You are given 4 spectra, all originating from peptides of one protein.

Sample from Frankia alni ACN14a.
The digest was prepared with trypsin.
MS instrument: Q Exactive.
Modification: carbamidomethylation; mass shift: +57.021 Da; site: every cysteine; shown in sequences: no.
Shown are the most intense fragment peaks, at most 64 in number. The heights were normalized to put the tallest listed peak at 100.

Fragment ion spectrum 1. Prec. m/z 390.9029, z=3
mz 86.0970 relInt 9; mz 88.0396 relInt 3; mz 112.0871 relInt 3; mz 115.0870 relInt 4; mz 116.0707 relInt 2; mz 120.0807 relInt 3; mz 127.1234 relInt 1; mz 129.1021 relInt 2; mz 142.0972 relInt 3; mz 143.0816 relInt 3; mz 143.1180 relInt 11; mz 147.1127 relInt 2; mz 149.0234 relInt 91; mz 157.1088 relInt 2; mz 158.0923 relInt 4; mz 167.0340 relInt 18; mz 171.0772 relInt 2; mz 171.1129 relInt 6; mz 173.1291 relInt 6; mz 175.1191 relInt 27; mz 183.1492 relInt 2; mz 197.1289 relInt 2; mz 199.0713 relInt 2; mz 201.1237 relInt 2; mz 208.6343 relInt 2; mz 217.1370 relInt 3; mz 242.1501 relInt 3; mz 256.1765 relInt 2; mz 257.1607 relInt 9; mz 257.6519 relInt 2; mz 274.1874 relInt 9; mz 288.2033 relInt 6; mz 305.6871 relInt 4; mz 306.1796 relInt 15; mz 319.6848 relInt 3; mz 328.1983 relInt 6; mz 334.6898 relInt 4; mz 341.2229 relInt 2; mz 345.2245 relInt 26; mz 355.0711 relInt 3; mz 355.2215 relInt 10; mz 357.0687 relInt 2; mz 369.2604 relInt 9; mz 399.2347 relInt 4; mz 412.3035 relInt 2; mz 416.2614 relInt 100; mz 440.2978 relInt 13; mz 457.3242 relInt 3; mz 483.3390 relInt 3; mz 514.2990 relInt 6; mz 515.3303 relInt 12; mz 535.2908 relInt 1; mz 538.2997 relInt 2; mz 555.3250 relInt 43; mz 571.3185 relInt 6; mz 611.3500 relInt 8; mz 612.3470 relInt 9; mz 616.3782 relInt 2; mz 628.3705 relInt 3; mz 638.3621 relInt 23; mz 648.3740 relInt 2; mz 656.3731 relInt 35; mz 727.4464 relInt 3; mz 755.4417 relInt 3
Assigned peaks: 175.1191 (y1 +R); 274.1874 (y2 +V); 345.2245 (y3 +A); 416.2614 (y4 +A); 208.6343 (y4^2); 515.3303 (y5 +V); 616.3782 (y6 +T); 256.1765 (b2 +RV); 369.2604 (b3 +L); 440.2978 (b4 +A); 555.3250 (b5 +D); 656.3731 (b6 +T); 755.4417 (b7 +V); 157.1088 (y1-18); 158.0923 (y1-17); 257.1607 (y2-17); 328.1983 (y3-17); 399.2347 (y4-17); 120.0807 (b2-17^2); 538.2997 (b5-17); 638.3621 (b6-18); 319.6848 (b6-18^2); 412.3035 (a4); 727.4464 (a7); 115.0870 (internal AA-28); 143.0816 (internal AA); 143.1180 (internal VA-28); 171.1129 (internal VA); 173.1291 (internal TV-28); 201.1237 (internal TV); 242.1501 (internal VAA); 86.0970 (imm L/I); 88.0396 (imm D); 112.0871 (imm R-17)
Assignment: RVLADTVAAVR
ID confidence: 99%
Not ruled out: none

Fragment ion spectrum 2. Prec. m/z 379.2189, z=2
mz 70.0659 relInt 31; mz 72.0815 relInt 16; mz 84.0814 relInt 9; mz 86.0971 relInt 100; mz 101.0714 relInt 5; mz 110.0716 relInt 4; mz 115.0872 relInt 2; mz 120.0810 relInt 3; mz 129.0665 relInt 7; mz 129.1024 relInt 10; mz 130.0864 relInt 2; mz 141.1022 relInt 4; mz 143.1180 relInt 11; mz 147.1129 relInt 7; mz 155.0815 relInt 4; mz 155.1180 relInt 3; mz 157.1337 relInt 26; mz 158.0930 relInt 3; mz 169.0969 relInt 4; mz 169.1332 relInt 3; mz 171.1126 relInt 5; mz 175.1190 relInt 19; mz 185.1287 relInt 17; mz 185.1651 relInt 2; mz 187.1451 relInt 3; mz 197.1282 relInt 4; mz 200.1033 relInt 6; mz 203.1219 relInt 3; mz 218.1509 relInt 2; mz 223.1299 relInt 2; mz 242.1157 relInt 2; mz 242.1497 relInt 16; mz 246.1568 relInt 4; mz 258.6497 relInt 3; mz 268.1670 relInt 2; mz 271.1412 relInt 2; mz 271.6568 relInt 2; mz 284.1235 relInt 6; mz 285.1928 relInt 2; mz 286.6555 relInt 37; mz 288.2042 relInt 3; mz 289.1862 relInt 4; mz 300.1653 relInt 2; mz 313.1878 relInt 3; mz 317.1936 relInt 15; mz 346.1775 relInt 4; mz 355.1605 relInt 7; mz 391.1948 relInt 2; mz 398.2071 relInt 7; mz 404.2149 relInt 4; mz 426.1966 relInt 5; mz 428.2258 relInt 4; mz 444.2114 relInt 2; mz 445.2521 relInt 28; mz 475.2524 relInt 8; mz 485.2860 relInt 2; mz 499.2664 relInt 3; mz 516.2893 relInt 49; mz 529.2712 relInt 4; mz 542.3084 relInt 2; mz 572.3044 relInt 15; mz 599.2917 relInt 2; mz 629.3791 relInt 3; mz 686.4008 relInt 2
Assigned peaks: 175.1190 (y1 +R); 246.1568 (y2 +A); 317.1936 (y3 +A); 445.2521 (y4 +Q); 223.1299 (y4^2); 516.2893 (y5 +A); 258.6497 (y5^2); 629.3791 (y6 +L); 686.4008 (y7 +G); 129.0665 (b2 +AG); 242.1497 (b3 +L); 313.1878 (b4 +A); 158.0930 (y1-17); 300.1653 (y3-17); 428.2258 (y4-17); 499.2664 (y5-17); 101.0714 (a2); 285.1928 (a4); 143.1180 (internal GL-28); 157.1337 (internal LA-28); 171.1126 (internal GL); 185.1287 (internal LA); 200.1033 (internal AQ); 271.1412 (internal AQA); 86.0971 (imm L/I)
Assignment: AGLAQAAR
ID confidence: 99%
Not ruled out: none

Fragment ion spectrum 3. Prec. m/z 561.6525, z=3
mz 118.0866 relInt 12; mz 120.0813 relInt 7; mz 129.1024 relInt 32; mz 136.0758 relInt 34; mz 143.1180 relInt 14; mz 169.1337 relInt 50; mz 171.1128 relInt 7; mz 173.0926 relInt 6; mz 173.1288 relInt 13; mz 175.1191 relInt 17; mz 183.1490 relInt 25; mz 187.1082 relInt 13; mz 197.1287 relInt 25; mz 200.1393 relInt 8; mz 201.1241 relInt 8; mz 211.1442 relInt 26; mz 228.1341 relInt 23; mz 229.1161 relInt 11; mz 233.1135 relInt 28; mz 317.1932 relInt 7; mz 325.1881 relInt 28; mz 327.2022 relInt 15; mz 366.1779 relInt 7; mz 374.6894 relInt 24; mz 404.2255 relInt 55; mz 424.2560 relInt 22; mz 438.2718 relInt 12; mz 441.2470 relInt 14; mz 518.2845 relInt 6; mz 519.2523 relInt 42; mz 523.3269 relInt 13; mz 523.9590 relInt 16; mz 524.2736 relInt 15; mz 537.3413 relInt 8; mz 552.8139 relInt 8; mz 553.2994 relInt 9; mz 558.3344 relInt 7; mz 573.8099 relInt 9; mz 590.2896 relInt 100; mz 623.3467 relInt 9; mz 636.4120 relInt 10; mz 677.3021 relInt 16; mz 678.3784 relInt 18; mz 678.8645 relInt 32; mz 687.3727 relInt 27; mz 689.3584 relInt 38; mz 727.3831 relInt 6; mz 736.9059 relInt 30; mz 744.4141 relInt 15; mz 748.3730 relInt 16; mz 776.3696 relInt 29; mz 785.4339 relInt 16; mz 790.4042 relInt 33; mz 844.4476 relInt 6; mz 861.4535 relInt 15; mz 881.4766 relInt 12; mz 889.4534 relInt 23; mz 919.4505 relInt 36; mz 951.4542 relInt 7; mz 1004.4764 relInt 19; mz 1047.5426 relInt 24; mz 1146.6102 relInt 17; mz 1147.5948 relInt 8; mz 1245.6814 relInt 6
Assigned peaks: 175.1191 (y1 +R); 317.1932 (y3 +AA); 404.2255 (y4 +S); 519.2523 (y5 +D); 590.2896 (y6 +A); 689.3584 (y7 +V); 790.4042 (y8 +T); 919.4505 (y9 +E); 1047.5426 (y10 +K); 524.2736 (y10^2); 1146.6102 (y11 +V); 573.8099 (y11^2); 1245.6814 (y12 +V); 623.3467 (y12^2); 687.3727 (y13^2 +Q); 736.9059 (y14^2 +V); 785.4339 (y15^2 +P); 523.9590 (y15^3); 211.1442 (b2 +LP); 438.2718 (b4 +VQ); 537.3413 (b5 +V); 636.4120 (b6 +V); 678.8645 (y13-17^2); 183.1490 (a2); 143.1180 (internal VA-28); 169.1337 (internal PV-28); 171.1128 (internal VA); 173.1288 (internal TV-28); 197.1287 (internal PV); 200.1393 (internal VQ-28); 201.1241 (internal TV); 228.1341 (internal VQ); 325.1881 (internal PVQ); 327.2022 (internal VQV); 424.2560 (internal PVQV); 523.3269 (internal PVQVV)
Assignment: LPVQVVKETVADSAAR
ID confidence: 99%
Not ruled out: none

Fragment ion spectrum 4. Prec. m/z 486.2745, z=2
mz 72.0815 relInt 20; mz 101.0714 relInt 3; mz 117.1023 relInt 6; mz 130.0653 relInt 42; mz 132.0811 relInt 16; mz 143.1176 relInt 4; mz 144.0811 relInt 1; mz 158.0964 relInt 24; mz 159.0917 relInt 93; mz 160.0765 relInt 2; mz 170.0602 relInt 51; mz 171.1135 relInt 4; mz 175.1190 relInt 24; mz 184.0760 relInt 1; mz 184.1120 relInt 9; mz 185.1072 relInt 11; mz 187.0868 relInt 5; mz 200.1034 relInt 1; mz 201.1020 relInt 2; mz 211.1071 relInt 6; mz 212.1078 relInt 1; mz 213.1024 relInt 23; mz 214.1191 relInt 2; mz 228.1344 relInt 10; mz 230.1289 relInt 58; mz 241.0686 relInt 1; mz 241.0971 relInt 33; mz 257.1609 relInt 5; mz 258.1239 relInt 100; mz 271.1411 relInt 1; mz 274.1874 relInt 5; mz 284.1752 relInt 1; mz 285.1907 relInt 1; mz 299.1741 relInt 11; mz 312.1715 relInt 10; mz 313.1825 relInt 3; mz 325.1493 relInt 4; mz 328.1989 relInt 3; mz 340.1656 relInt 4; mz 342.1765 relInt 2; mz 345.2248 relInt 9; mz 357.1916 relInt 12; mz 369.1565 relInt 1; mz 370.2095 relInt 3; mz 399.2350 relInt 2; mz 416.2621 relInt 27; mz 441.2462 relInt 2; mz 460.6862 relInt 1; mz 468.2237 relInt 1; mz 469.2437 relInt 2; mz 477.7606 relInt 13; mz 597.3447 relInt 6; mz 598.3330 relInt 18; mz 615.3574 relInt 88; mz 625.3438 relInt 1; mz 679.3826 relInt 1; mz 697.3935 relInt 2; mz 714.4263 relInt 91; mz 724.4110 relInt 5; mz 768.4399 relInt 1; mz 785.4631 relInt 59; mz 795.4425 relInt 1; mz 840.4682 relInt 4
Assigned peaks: 175.1190 (y1 +R); 274.1874 (y2 +V); 345.2248 (y3 +A); 416.2621 (y4 +A); 615.3574 (y6 +QA); 714.4263 (y7 +V); 785.4631 (y8 +A); 258.1239 (b2 +WA); 357.1916 (b3 +V); 257.1609 (y2-17); 328.1989 (y3-17); 399.2350 (y4-17); 598.3330 (y6-17); 697.3935 (y7-17); 768.4399 (y8-17); 468.2237 (b4-17); 230.1289 (a2); 477.7606 (precursor-17^2); 143.1176 (internal AV-28); 171.1135 (internal AV); 200.1034 (internal QA); 214.1191 (internal AAA); 228.1344 (internal VQ); 271.1411 (internal QAA); 299.1741 (internal AVQ); 342.1765 (internal QAAA); 370.2095 (internal AVQA); 72.0815 (imm V); 101.0714 (imm Q); 159.0917 (imm W)
Assignment: WAVQAAAVR
ID confidence: 99%
Not ruled out: none

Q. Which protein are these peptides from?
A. Stress-inducible protein putative adenine nucleotide-binding domain (FRAAL4243, Q0RHY8).

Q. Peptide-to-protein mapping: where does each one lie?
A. AGLAQAAR (53-60), RVLADTVAAVR (61-71), WAVQAAAVR (180-188), LPVQVVKETVADSAAR (239-254).

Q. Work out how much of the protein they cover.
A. 15% of the sequence (44 out of 300 residues).